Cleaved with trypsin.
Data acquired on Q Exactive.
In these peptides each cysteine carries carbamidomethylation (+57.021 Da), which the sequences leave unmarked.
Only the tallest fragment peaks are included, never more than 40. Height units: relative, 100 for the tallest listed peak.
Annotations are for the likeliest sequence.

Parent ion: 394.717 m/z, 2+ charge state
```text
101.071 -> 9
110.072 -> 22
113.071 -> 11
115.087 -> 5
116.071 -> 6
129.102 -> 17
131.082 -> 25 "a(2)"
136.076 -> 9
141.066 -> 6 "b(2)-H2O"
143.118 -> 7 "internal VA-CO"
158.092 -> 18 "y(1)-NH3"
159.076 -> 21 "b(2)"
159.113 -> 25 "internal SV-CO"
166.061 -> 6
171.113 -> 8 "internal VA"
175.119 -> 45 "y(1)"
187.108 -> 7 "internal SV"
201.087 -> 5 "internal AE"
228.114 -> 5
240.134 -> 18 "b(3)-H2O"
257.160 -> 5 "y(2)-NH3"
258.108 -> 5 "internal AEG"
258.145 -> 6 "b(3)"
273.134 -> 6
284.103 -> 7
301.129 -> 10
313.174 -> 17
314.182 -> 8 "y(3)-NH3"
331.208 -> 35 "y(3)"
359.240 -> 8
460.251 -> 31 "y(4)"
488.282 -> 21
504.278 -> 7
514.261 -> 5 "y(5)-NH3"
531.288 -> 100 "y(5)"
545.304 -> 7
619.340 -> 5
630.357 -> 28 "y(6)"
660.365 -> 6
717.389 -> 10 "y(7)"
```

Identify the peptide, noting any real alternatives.
ASVAEGVR (confident)

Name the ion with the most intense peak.
Ion y(5) is the peak at m/z 531.288: the last 5 residues (AEGVR), charge 1+.

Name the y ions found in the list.
y1, y3, y4, y5, y6 and y7.

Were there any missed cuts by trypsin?
Missed sites: 0.